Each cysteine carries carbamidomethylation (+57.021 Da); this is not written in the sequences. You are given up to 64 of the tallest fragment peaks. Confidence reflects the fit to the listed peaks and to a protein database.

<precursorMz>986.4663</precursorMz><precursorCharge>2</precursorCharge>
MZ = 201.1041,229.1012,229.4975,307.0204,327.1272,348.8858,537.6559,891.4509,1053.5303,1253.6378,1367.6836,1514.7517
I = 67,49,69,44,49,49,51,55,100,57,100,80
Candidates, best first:
- NDPMFNSIYSLWEDLK - 0.90
Mods: none | Precursor error: +4.9 ppm | Matched intensity: 65% | Cleavages seen: 5 of 15
Ion assignments:
- y8, 1053.5303
- y10, 1253.6378
- y11, 1367.6836
- y12, 1514.7517
- b3, 327.1272
- PM-CO internal, 201.1041
- PM internal, 229.1012

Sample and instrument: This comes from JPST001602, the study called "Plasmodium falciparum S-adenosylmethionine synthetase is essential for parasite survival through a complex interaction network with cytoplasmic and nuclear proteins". Experimental condition: organism: Plasmodium falciparum; strain: NF54; extract: streptavidin pull-down of biotinylated proteins; method: nanoLC-MS/MS Orbitrap Exploris 480 DDA positive mode. The proteins underwent trypsin digestion. Fragmentation type: HCD.